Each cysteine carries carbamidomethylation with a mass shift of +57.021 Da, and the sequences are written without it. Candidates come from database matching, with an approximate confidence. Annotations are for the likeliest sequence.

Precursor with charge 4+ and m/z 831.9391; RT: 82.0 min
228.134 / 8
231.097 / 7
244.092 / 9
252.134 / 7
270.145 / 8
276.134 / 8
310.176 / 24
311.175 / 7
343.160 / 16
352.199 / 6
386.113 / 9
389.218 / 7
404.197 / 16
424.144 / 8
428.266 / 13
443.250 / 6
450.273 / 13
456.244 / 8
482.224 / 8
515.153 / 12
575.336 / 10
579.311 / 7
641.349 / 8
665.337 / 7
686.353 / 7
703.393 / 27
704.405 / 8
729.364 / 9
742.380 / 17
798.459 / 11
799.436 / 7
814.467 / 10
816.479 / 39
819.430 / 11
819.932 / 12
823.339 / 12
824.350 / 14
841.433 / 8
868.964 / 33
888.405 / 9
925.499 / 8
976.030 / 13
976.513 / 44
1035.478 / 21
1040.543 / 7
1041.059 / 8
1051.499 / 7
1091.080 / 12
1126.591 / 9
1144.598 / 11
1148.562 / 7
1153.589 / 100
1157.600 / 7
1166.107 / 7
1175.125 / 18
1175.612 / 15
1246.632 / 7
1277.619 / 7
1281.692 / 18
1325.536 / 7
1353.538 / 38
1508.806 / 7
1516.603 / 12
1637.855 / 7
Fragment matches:
228.134,int NL
231.097,int TE
244.092,int EN
252.134,int PAT-H2O
270.145,int PAT
276.134,int FQ
343.160,int VEN
352.199,b5++
389.218,int IFQ
428.266,b3
443.250,int ETIV
450.273,y4
456.244,int IVEN
575.336,b4
579.311,y5
641.349,y11++
686.353,b5-NH3
703.393,b5
729.364,b12-H2O++
742.380,y6
798.459,b6-H2O
799.436,b6-NH3
816.479,b6
819.430,y14++
819.932,y14++ isotope
841.433,y7
868.964,y15++
925.499,y16++
976.030,y17++
976.513,b7
1040.543,y18++
1091.080,y19++
1126.591,y20++
1144.598,b9
1153.589,y10
1166.107,y21-H2O++
1175.125,y21++
1246.632,y22-NH3++
1281.692,y11
1508.806,y13
1637.855,y14
Putative peptide: KWIFQICPATETIVENLKPNTVYEFGVK
Posterior probability: 0.99
Mods: only the fixed ones; Elemental formula: C155H238N36O43S; Mass error: +0.3 ppm; Share of listed intensity explained: 68%; Bond coverage: 19 of 27; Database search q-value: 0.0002; Protein: Target of Nesh-SH3 (ABI3BP, Q7Z7G0); Taxon: Homo sapiens; Observed mass: 3323.727 Da; Order not fixed by the main ion series: K1-I3, N16-L17, P19-T21, F25-K28

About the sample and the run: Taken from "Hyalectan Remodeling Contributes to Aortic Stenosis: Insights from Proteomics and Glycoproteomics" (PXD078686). Derived from Homo sapiens. The sample: material: aortic valve leaflet; extract: 4 M guanidine hydrochloride extract (core matrisome), deglycosylated. Proteolysis was carried out with trypsin. The fragmentation method was HCD, and the measurements were made on Q Exactive HF.